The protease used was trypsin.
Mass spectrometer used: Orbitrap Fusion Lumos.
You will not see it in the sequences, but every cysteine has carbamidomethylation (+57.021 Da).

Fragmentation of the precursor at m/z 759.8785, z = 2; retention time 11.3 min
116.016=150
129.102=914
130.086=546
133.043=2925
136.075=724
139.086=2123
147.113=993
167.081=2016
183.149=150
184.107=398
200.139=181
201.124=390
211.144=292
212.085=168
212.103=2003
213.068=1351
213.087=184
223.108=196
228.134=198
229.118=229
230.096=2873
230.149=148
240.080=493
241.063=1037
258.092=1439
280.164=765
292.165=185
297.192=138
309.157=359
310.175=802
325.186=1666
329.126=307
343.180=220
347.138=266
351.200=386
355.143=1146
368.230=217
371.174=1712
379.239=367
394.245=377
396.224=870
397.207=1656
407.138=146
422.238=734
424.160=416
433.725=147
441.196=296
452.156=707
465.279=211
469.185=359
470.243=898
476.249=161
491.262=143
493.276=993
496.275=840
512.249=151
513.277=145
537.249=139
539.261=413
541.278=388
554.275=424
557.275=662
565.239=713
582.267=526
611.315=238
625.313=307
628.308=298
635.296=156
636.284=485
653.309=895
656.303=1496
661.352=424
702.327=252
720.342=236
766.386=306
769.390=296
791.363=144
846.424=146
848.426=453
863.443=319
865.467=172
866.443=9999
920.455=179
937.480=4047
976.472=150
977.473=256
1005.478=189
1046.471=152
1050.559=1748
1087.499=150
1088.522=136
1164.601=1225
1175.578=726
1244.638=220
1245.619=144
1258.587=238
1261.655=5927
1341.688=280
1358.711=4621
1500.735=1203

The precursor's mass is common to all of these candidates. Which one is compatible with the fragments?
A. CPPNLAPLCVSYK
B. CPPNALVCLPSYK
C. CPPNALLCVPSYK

Chosen: A (CPPNLAPLCVSYK). Matched b and y ions per candidate: 19 for A, 13 for B and 14 for C.

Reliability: very high, 99%
Assigned peaks: y1-H2O 129.102 | y1-NH3 130.086 | a1 133.043 | immonium Y 136.075 | y1 147.113 | internal-PL-CO 183.149 | internal-PN-CO 184.107 | internal-NL-CO 200.139 | internal-PL 211.144 | internal-PN 212.103 | internal-NL 228.134 | a2 230.096 | b2-H2O 240.080 | b2 258.092 | y2-H2O 292.165 | internal-PPN 309.157 | y2 310.175 | internal-PNL 325.186 | internal-CVS-H2O 329.126 | internal-CVS 347.138 | b3 355.143 | internal-PLC 371.174 | internal-PNLA 396.224 | y3 397.207 | internal-PPNL 422.238 | y7(2+) 433.725 | b4-NH3 452.156 | b4 469.185 | internal-PLCV 470.243 | internal-PPNLA 493.276 | y4 496.275 | a5 554.275 | internal-PLCVS 557.275 | b5-NH3 565.239 | b5 582.267 | a6 625.313 | b6-H2O 635.296 | b6-NH3 636.284 | b6 653.309 | y5 656.303 | internal-PLCVSY 720.342 | y6 769.390 | b8-NH3 846.424 | y7-H2O 848.426 | b8 863.443 | y7 866.443 | y8-NH3 920.455 | y8 937.480 | y9 1050.559 | y10 1164.601 | y11-NH3 1244.638 | y11 1261.655 | y12-NH3 1341.688 | y12 1358.711